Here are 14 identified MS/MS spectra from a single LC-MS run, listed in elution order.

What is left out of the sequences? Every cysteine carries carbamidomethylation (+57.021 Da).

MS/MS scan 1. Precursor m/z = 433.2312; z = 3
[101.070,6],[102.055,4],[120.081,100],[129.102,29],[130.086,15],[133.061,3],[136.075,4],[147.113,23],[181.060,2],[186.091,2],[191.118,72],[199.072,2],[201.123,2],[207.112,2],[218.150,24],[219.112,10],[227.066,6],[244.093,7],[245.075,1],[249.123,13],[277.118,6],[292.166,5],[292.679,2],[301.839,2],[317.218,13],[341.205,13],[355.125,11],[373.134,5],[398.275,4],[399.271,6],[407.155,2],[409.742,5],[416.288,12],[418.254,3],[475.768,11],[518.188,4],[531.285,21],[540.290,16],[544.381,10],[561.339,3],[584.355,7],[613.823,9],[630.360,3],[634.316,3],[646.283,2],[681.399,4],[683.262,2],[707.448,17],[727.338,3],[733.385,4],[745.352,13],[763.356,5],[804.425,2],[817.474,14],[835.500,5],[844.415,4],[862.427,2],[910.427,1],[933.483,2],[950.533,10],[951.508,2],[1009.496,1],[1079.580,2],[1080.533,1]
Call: AFEDQYKVVAK
Assignment confidence: 99%
Calculated mass: 1296.6714 Da | Backbone bonds with an ion: 10 of 10 | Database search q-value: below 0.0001 | Observed mass: 1296.672 Da | Stretches of unproven order: none
Assignments: 147.11 = y1 +K | 218.15 = y2 +A | 317.22 = y3 +V | 416.29 = y4 +V | 544.38 = y5 +K | 707.45 = y6 +Y | 835.50 = y7 +Q | 418.25 = y7^2 | 950.53 = y8 +D | 475.77 = y8^2 | 1079.58 = y9 +E | 540.29 = y9^2 | 613.82 = y10^2 +F | 219.11 = b2 +AF | 1080.53 = b9 | 129.10 = y1-18 | 130.09 = y1-17 | 201.12 = y2-17 | 398.28 = y4-18 | 409.74 = y7-17^2 | 531.29 = y9-18^2 | 191.12 = a2 | 227.07 = int. ED-18 | 244.09 = int. DQ | 245.08 = int. ED | 249.12 = int. FE-28 | 277.12 = int. FE | 292.17 = int. YK | 355.13 = int. EDQ-18 | 373.13 = int. EDQ | 407.16 = int. DQY | 101.07 = immonium Q | 102.06 = immonium E | 120.08 = immonium F | 136.08 = immonium Y

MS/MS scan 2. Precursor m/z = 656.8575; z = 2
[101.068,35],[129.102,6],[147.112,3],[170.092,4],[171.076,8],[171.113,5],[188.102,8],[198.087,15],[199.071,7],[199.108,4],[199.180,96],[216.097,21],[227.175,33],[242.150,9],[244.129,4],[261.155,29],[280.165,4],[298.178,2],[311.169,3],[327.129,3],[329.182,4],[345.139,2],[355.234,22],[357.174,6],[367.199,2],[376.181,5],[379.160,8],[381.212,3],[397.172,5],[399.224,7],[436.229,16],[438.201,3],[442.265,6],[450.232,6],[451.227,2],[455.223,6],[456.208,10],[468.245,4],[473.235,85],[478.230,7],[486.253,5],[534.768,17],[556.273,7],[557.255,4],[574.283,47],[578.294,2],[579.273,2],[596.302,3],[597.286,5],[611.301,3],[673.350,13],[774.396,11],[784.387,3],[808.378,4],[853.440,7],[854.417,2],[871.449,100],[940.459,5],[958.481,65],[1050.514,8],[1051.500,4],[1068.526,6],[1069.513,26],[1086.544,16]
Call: LIQSPTVTPDNK
Assignment confidence: 99%
Calculated mass: 1311.7034 Da | Backbone bonds with an ion: 10 of 11 | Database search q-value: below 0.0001 | Observed mass: 1311.700 Da | Stretches of unproven order: none
Assignments: 147.11 = y1 +K | 261.16 = y2 +N | 376.18 = y3 +D | 473.24 = y4 +P | 574.28 = y5 +T | 673.35 = y6 +V | 774.40 = y7 +T | 871.45 = y8 +P | 436.23 = y8^2 | 958.48 = y9 +S | 1086.54 = y10 +Q | 227.18 = b2 +LI | 355.23 = b3 +Q | 442.27 = b4 +S | 129.10 = y1-18 | 244.13 = y2-17 | 455.22 = y4-18 | 456.21 = y4-17 | 556.27 = y5-18 | 557.26 = y5-17 | 853.44 = y8-18 | 854.42 = y8-17 | 1068.53 = y10-18 | 1069.51 = y10-17 | 534.77 = y10-18^2 | 199.18 = a2 | 171.11 = int. PT-28 | 188.10 = int. QS-28 | 198.09 = int. QS-18 | 199.11 = int. PT | 216.10 = int. QS | 242.15 = int. IQ | 280.17 = int. PTV-18 | 298.18 = int. PTV | 311.17 = int. IQS-18 | 327.13 = int. PDN | 329.18 = int. IQS | 399.22 = int. PTVT | 611.30 = int. PTVTPD

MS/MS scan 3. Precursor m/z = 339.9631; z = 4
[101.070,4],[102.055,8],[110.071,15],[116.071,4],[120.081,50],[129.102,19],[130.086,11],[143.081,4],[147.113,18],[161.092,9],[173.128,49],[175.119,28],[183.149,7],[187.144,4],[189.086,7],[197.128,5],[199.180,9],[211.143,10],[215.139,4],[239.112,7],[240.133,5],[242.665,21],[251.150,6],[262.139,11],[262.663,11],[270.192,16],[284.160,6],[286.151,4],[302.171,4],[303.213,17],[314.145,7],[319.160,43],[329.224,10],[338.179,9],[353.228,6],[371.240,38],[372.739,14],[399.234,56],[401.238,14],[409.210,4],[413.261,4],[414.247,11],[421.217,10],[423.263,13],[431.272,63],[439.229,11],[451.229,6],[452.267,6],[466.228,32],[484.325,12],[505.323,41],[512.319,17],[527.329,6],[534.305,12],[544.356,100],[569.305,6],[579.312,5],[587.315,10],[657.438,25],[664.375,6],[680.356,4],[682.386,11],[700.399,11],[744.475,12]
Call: IRELTSLIQKR
Assignment confidence: 99%
Calculated mass: 1355.8249 Da | Backbone bonds with an ion: 9 of 10 | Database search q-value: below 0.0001 | Observed mass: 1355.823 Da | Stretches of unproven order: I1-R2
Assignments: 175.12 = y1 +R | 303.21 = y2 +K | 431.27 = y3 +Q | 544.36 = y4 +I | 657.44 = y5 +L | 329.22 = y5^2 | 744.48 = y6 +S | 372.74 = y6^2 | 423.26 = y7^2 +T | 270.19 = b2 +IR | 399.23 = b3 +E | 512.32 = b4 +L | 700.40 = b6 +TS | 413.26 = y3-18 | 414.25 = y3-17 | 527.33 = y4-17 | 682.39 = b6-18 | 371.24 = a3 | 484.33 = a4 | 161.09 = int. TS-28 | 187.14 = int. LT-28 | 189.09 = int. TS | 197.13 = int. LT-18 | 215.14 = int. LT | 284.16 = int. LTS-18 | 286.15 = int. RE | 302.17 = int. LTS | 101.07 = immonium Q | 102.06 = immonium E
Probable co-eluting peptide: SLHTLFGDK (3+), giving 147.11 = y1 | 262.14 = y2 | 319.16 = y3 | 338.18 = b3 | 439.23 = b4 | 466.23 = y4 | 579.31 = y5 | 680.36 = y6

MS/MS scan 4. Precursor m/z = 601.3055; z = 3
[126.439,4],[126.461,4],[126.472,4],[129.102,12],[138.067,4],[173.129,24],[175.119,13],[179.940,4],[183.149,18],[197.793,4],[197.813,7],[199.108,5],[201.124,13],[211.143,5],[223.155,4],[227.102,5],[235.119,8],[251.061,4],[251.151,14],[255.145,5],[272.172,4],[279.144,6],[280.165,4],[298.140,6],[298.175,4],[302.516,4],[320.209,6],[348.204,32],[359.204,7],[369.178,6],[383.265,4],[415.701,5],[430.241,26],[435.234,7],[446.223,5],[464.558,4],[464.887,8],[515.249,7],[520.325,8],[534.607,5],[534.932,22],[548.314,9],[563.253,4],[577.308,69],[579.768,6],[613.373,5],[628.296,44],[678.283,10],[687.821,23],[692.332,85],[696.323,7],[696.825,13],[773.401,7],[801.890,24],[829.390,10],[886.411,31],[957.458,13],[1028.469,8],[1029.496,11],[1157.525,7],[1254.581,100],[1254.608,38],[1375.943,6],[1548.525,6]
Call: LSPLHPEAAGHDFASPR
Assignment confidence: 99%
Calculated mass: 1800.8907 Da | Backbone bonds with an ion: 14 of 16 | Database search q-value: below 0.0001 | Observed mass: 1800.895 Da | Stretches of unproven order: L1-S2, E7-A8
Assignments: 175.12 = y1 +R | 272.17 = y2 +P | 359.20 = y3 +S | 430.24 = y4 +A | 577.31 = y5 +F | 692.33 = y6 +D | 829.39 = y7 +H | 886.41 = y8 +G | 957.46 = y9 +A | 1157.53 = y11 +EA | 1254.58 = y12 +P | 696.32 = y13^2 +H | 201.12 = b2 +LS | 298.18 = b3 +P | 548.31 = b5 +LH | 255.15 = y2-17 | 687.82 = y13-17^2 | 280.17 = b3-18 | 173.13 = a2 | 520.33 = a5 | 183.15 = int. PL-28 | 199.11 = int. PE-28 | 211.14 = int. PL | 223.16 = int. LH-28 | 227.10 = int. PE | 235.12 = int. HP | 251.15 = int. LH | 298.14 = int. PEA | 348.20 = int. PLH | 369.18 = int. PEAA | 435.23 = int. SPLH | 563.25 = int. PEAAGH

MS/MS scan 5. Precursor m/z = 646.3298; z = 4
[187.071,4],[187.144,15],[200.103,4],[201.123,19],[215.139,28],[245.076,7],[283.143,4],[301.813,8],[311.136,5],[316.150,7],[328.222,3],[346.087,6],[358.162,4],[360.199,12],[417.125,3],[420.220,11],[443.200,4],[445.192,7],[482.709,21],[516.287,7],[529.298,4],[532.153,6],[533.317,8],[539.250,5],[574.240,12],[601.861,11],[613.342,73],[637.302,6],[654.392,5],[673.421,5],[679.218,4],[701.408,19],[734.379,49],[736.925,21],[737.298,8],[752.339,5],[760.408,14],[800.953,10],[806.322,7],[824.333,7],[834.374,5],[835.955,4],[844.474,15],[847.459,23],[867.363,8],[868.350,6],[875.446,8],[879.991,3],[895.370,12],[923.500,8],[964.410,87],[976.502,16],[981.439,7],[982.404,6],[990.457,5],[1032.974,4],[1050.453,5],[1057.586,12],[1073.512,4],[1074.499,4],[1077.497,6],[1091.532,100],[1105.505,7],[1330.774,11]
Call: RDNGMYSASQAAQHAALRPPLATR
Assignment confidence: 90%
Calculated mass: 2581.2932 Da | Backbone bonds with an ion: 11 of 23 | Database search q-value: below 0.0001 | Observed mass: 2581.290 Da | Stretches of unproven order: R1-G4, H14-R18, P19-R24
Assignments: 654.39 = y6 | 601.86 = y11^2 | 1330.77 = y12 +Q | 701.41 = y13^2 +A | 736.93 = y14^2 +A | 800.95 = y15^2 +Q | 844.47 = y16^2 +S | 879.99 = y17^2 +A | 923.50 = y18^2 +S | 443.20 = b4 | 574.24 = b5 +M | 737.30 = b6 +Y | 824.33 = b7 +S | 895.37 = b8 +A | 982.40 = b9 +S | 835.96 = y16-17^2 | 806.32 = b7-18
Probable co-eluting peptide: TVDELSNLSASR (2+), giving 201.12 = b2 | 316.15 = b3 | 420.22 = y4 | 445.19 = b4 | 734.38 = y7 | 847.46 = y8 | 976.50 = y9 | 1091.53 = y10

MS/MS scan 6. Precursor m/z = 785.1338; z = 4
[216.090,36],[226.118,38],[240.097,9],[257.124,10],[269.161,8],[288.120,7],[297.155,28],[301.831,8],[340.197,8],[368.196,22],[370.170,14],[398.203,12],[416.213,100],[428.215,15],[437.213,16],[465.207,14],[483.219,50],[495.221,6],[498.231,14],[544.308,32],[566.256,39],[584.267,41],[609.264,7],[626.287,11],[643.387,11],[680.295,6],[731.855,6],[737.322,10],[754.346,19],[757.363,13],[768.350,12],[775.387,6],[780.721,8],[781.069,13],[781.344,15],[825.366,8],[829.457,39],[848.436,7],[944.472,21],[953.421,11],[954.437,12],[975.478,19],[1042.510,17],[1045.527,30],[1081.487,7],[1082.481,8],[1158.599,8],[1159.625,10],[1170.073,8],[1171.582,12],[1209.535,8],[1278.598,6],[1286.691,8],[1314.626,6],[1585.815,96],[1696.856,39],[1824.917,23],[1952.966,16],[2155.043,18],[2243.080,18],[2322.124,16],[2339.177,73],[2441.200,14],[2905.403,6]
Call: NTPGAAADTPSGQQQQPSDKITDWVKPGDK
Assignment confidence: 90%
Calculated mass: 3136.5061 Da | Backbone bonds with an ion: 12 of 29 | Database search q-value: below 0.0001 | Observed mass: 3136.506 Da | Stretches of unproven order: N1-G4, A5-T9, P10-S11, G12-Q16, P17-D19, P27-K30
Assignments: 416.21 = y4 | 544.31 = y5 +K | 643.39 = y6 +V | 829.46 = y7 +W | 944.47 = y8 +D | 1045.53 = y9 +T | 1158.60 = y10 +I | 1286.69 = y11 +K | 1585.82 = y14 +PSD | 2155.04 = y19 | 2339.18 = y21 +PS | 1170.07 = y21^2 | 370.17 = b4 | 398.20 = y4-18 | 1696.86 = y15-17 | 848.44 = y15-18^2 | 1824.92 = y16-17 | 1952.97 = y17-17 | 2322.12 = y21-17 | 2905.40 = y28-17 | 495.22 = b6-17 | 566.26 = b7-17 | 680.30 = b8-18 | 781.34 = b9-18 | 226.12 = int. QP | 257.12 = int. QQ | 288.12 = int. ADT | 297.16 = int. PGAA | 428.22 = int. PSDK | 483.22 = int. PGAAAD | 498.23 = int. PSGQQ | 626.29 = int. PSGQQQ

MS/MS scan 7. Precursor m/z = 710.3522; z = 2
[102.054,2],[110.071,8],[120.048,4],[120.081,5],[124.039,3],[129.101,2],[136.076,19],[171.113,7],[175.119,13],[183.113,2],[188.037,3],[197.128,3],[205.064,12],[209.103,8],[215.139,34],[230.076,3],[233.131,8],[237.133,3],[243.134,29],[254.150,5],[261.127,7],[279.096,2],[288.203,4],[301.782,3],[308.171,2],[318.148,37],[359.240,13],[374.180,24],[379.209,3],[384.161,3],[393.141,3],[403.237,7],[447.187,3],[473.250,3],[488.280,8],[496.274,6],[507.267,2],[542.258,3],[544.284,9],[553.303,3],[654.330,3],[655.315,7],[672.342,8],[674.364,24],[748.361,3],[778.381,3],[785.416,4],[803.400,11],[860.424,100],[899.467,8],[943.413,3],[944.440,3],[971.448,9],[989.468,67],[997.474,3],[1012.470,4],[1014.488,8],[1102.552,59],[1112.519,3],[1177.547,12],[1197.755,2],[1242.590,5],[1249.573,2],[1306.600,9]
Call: LGM[+15.9949]LEGEWEALR
Assignment confidence: 99%
Calculated mass: 1418.6864 Da | Backbone bonds with an ion: 11 of 11 | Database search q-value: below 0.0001 | Observed mass: 1418.690 Da | Stretches of unproven order: none
Assignments: 175.12 = y1 +R | 288.20 = y2 +L | 359.24 = y3 +A | 488.28 = y4 +E | 674.36 = y5 +W | 803.40 = y6 +E | 860.42 = y7 +G | 989.47 = y8 +E | 1102.55 = y9 +L | 1306.60 = y11 +GM[+15.9949] | 171.11 = b2 +LG | 318.15 = b3 +M[+15.9949] | 971.45 = y8-18 | 254.15 = b3-64 | 496.27 = b5-64 | 205.06 = int. GM[+15.9949] | 215.14 = int. LE-28 | 233.13 = int. M[+15.9949]L-28 | 243.13 = int. LE | 261.13 = int. M[+15.9949]L | 447.19 = int. GM[+15.9949]LE | 102.05 = immonium E

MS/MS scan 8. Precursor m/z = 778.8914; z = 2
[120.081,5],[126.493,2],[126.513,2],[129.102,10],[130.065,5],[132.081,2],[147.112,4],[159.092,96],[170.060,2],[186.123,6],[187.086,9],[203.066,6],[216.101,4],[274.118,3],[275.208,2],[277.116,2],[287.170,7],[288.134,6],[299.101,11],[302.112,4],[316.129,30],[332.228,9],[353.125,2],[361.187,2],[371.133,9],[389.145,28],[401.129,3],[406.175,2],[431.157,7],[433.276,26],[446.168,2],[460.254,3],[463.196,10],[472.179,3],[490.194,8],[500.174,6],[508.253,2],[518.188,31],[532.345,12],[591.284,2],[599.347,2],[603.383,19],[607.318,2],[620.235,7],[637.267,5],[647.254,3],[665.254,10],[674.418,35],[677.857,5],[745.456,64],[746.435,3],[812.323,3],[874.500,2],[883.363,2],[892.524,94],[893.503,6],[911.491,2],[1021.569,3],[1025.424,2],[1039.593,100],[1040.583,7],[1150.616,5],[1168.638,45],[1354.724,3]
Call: SDWEFFAAAVTGKK
Assignment confidence: 99%
Calculated mass: 1555.7671 Da | Backbone bonds with an ion: 12 of 13 | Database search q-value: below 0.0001 | Observed mass: 1555.768 Da | Stretches of unproven order: S1-D2
Assignments: 147.11 = y1 +K | 275.21 = y2 +K | 332.23 = y3 +G | 433.28 = y4 +T | 532.35 = y5 +V | 603.38 = y6 +A | 674.42 = y7 +A | 745.46 = y8 +A | 892.52 = y9 +F | 1039.59 = y10 +F | 1168.64 = y11 +E | 1354.72 = y12 +W | 677.86 = y12^2 | 203.07 = b2 +SD | 389.15 = b3 +W | 518.19 = b4 +E | 665.25 = b5 +F | 812.32 = b6 +F | 883.36 = b7 +A | 1025.42 = b9 +AA | 129.10 = y1-18 | 1150.62 = y11-18 | 371.13 = b3-18 | 500.17 = b4-18 | 490.19 = a4 | 186.12 = int. GK | 274.12 = int. DW-28 | 277.12 = int. EF | 287.17 = int. TGK | 288.13 = int. WE-28 | 302.11 = int. DW | 316.13 = int. WE | 361.19 = int. FAAA | 431.16 = int. DWE | 463.20 = int. WEF | 120.08 = immonium F | 159.09 = immonium W

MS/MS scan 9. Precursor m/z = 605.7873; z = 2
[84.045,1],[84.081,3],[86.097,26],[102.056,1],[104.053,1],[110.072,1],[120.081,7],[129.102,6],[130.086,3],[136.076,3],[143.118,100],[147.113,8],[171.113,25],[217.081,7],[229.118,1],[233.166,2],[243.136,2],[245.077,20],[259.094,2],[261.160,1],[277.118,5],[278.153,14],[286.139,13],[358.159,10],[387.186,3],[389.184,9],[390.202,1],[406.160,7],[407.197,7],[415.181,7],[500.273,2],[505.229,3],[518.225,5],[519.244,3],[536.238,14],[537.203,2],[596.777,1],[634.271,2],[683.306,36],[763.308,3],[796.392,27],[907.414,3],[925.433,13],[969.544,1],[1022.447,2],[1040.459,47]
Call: GIDELFEEMK
Assignment confidence: 99%
Calculated mass: 1209.5587 Da | Backbone bonds with an ion: 8 of 9 | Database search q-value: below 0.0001 | Observed mass: 1209.560 Da | Stretches of unproven order: G1-I2
Assignments: 147.11 = y1 +K | 278.15 = y2 +M | 407.20 = y3 +E | 536.24 = y4 +E | 683.31 = y5 +F | 796.39 = y6 +L | 925.43 = y7 +E | 1040.46 = y8 +D | 171.11 = b2 +GI | 286.14 = b3 +D | 415.18 = b4 +E | 129.10 = y1-18 | 130.09 = y1-17 | 389.18 = y3-18 | 518.23 = y4-18 | 907.41 = y7-18 | 1022.45 = y8-18 | 143.12 = a2 | 387.19 = a4 | 596.78 = p-18^2 | 217.08 = int. DE-28 | 229.12 = int. ID | 233.17 = int. LF-28 | 243.14 = int. EL | 245.08 = int. DE | 259.09 = int. EE | 261.16 = int. LF | 277.12 = int. FE | 358.16 = int. IDE | 390.20 = int. ELF | 406.16 = int. FEE | 505.23 = int. DELF | 519.24 = int. ELFE | 537.20 = int. FEEM | 84.05 = immonium E-18 | 84.08 = immonium K-17 | 86.10 = immonium L/I | 102.06 = immonium E | 104.05 = immonium M | 120.08 = immonium F

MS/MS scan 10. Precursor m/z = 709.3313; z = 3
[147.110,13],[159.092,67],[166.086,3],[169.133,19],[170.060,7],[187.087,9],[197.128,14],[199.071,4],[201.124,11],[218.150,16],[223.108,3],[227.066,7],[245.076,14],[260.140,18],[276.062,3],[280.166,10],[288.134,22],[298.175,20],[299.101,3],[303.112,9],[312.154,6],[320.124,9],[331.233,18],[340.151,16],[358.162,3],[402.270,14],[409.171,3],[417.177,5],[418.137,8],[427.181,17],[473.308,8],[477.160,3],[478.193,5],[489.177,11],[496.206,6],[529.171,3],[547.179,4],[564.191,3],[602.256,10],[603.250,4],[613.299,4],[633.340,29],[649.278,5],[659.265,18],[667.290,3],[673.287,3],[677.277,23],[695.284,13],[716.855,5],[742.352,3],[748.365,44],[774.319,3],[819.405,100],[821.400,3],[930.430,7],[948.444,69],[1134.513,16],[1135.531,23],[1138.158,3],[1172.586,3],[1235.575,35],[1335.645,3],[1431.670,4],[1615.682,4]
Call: EDLSSYPVTWEADCAALAK
Assignment confidence: 99%
Calculated mass: 2124.9674 Da | Backbone bonds with an ion: 13 of 18 | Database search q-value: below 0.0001 | Observed mass: 2124.972 Da | Stretches of unproven order: E1-D2, S4-Y6, P7-V8, A18-K19
Assignments: 218.15 = y2 +AK | 331.23 = y3 +L | 402.27 = y4 +A | 473.31 = y5 +A | 633.34 = y6 +C | 748.37 = y7 +D | 819.41 = y8 +A | 948.44 = y9 +E | 1134.51 = y10 +W | 1235.58 = y11 +T | 1431.67 = y13 +PV | 245.08 = b2 +ED | 358.16 = b3 +L | 695.28 = b6 +SSY | 201.12 = y2-17 | 930.43 = y9-18 | 227.07 = b2-18 | 340.15 = b3-18 | 427.18 = b4-18 | 677.28 = b6-18 | 774.32 = b7-18 | 667.29 = a6 | 169.13 = int. PV-28 | 197.13 = int. PV | 260.14 = int. TW-28 | 276.06 = int. DC | 280.17 = int. PVT-18 | 288.13 = int. TW | 298.18 = int. PVT | 303.11 = int. CAA | 417.18 = int. TWE | 418.14 = int. ADCA | 613.30 = int. PVTWE | 159.09 = immonium W

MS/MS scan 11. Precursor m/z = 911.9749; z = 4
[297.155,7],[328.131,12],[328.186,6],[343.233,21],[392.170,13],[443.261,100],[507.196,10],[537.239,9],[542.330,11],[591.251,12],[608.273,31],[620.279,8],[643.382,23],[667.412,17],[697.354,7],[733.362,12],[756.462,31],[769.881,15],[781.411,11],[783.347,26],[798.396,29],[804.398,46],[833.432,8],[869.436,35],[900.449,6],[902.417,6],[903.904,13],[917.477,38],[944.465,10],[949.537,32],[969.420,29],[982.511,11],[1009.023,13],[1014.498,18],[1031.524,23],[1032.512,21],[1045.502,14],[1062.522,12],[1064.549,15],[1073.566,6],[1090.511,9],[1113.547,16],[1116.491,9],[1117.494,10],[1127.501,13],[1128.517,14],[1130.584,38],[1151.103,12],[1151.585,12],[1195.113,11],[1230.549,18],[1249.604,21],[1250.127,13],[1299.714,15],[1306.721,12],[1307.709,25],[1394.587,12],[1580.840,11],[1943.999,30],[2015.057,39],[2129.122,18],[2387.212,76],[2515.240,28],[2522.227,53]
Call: APPNNNPVLNVQSGDIACNVASIKDSNVLTVPAGAK
Assignment confidence: 90%
Calculated mass: 3643.8628 Da | Backbone bonds with an ion: 13 of 35 | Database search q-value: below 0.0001 | Observed mass: 3643.870 Da | Stretches of unproven order: A1-N6, P7-V8, S13-I16, C18-I23, K24-V28, P32-K36
Assignments: 443.26 = y5 | 542.33 = y6 +V | 643.38 = y7 +T | 756.46 = y8 +L | 1299.71 = y13 | 1944.00 = y19 | 2015.06 = y20 +A | 2387.21 = y24 | 2515.24 = y25 +Q | 608.27 = b6 | 804.40 = b8 +PV | 917.48 = b9 +L | 1031.52 = b10 +N | 1130.58 = b11 +V | 591.25 = b6-17 | 900.45 = b9-17 | 1014.50 = b10-17 | 1113.55 = b11-17 | 297.16 = int. PAGA | 537.24 = int. PPNNN

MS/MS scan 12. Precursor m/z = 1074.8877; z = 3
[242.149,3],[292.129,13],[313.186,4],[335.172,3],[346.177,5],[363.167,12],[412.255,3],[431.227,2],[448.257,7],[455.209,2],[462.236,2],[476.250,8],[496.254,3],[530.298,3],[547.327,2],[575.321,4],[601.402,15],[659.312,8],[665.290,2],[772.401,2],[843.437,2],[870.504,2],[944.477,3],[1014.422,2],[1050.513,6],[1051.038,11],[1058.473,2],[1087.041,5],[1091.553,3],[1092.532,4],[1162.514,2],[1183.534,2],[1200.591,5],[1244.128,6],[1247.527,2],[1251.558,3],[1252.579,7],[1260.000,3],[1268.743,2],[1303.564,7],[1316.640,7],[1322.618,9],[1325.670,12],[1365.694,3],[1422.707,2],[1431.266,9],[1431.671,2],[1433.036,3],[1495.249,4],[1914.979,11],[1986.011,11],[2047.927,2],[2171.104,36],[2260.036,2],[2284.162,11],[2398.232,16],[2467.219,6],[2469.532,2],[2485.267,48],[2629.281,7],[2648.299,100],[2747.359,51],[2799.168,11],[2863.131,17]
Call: AYGALVYSNLANASTTQNDEIRPGDIISIR
Assignment confidence: 90%
Calculated mass: 3221.6317 Da | Backbone bonds with an ion: 13 of 29 | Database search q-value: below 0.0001 | Observed mass: 3221.641 Da | Stretches of unproven order: A1-G3, A11-N12, S14-D19, E20-R22, P23-D25, I26-R30
Assignments: 601.40 = y5 | 870.50 = y8 +PGD | 1268.74 = y11 +EIR | 1914.98 = y17 | 1986.01 = y18 +A | 2171.10 = y20 +AN | 2284.16 = y21 +L | 2398.23 = y22 +N | 2485.27 = y23 +S | 2648.30 = y24 +Y | 2747.36 = y25 +V | 292.13 = b3 +AYG | 363.17 = b4 +A | 476.25 = b5 +L | 575.32 = b6 +V | 1365.69 = y25-17^2 | 335.17 = a4 | 448.26 = a5 | 547.33 = a6 | 242.15 = int. GAL
Probable co-eluting peptide: TLSQTHSFLNANQQDDVACFTALYSAYR (3+), giving 496.25 = y4 | 659.31 = y5 | 772.40 = y6 | 843.44 = y7 | 944.48 = y8 | 1091.55 = y9 | 1322.62 = y11

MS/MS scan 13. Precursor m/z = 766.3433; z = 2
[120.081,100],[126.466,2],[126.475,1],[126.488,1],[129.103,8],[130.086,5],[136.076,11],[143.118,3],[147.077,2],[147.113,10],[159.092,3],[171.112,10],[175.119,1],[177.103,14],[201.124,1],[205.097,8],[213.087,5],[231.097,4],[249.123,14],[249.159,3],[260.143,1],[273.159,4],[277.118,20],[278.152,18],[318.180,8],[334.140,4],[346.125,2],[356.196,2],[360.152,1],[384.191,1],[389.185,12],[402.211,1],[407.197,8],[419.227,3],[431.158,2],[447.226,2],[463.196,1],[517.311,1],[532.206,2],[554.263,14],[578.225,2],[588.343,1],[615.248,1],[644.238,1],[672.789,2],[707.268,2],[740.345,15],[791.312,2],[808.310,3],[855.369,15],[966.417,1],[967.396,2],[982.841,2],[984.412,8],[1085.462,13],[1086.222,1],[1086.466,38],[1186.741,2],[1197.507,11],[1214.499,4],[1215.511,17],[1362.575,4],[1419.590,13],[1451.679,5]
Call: LGFETEDWFEMK
Assignment confidence: 99%
Calculated mass: 1530.6701 Da | Backbone bonds with an ion: 10 of 11 | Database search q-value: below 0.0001 | Observed mass: 1530.672 Da | Stretches of unproven order: L1-G2
Assignments: 147.11 = y1 +K | 278.15 = y2 +M | 407.20 = y3 +E | 554.26 = y4 +F | 740.35 = y5 +W | 855.37 = y6 +D | 984.41 = y7 +E | 1085.46 = y8 +T | 1214.50 = y9 +E | 171.11 = b2 +LG | 318.18 = b3 +F | 447.23 = b4 +E | 129.10 = y1-18 | 130.09 = y1-17 | 260.14 = y2-18 | 389.19 = y3-18 | 967.40 = y7-17 | 143.12 = a2 | 419.23 = a4 | 177.10 = int. GF-28 | 205.10 = int. GF | 213.09 = int. ET-18 | 231.10 = int. ET | 249.12 = int. FE-28 | 277.12 = int. FE | 334.14 = int. GFE | 346.13 = int. TED | 431.16 = int. EDW | 463.20 = int. WFE | 532.21 = int. TEDW | 578.23 = int. EDWF | 120.08 = immonium F | 159.09 = immonium W

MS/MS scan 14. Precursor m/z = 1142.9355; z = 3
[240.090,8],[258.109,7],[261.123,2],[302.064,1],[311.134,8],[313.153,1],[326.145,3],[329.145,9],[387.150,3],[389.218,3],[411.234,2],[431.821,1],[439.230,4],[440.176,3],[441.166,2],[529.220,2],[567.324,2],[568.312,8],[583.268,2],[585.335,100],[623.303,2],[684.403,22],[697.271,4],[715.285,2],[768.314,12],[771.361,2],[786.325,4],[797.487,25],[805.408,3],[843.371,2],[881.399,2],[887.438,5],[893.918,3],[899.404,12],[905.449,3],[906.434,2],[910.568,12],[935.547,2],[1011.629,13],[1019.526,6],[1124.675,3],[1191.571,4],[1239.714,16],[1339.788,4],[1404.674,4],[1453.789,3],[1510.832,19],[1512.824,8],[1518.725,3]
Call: EQAEQEALPYKWTQTIGDVDITILVPNNLK
Assignment confidence: 90%
Calculated mass: 3425.7719 Da | Backbone bonds with an ion: 12 of 29 | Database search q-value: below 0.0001 | Observed mass: 3425.785 Da | Stretches of unproven order: E1-Q2, E4-E6, P9-I16, G17-V19, D20-I21, P26-K30
Assignments: 585.34 = y5 | 684.40 = y6 +V | 797.49 = y7 +L | 910.57 = y8 +I | 1011.63 = y9 +T | 1239.71 = y11 +DI | 1510.83 = y14 +GDV | 258.11 = b2 +EQ | 329.15 = b3 +A | 715.29 = b6 +EQE | 786.33 = b7 +A | 899.40 = b8 +L | 568.31 = y5-17 | 311.13 = b3-18 | 440.18 = b4-18 | 441.17 = b4-17 | 697.27 = b6-18 | 768.31 = b7-18 | 881.40 = b8-18 | 893.92 = b15-17^2 | 261.12 = int. PY | 326.15 = int. PNN | 387.15 = int. EQE | 389.22 = int. PYK | 439.23 = int. PNNL

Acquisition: Sample source (organism): Sordaria macrospora. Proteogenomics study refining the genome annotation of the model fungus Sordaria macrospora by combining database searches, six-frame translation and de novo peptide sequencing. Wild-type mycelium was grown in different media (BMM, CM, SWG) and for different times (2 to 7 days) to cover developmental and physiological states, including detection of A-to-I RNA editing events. Conditions of this sample: strain: R19027 (wild type); genotype: wild type; genome: PRJNA391581; material: mycelium; time: 7 days; medium: BMM liquid medium; method: trypsin digestion, pH 8. Proteolysis was carried out with trypsin.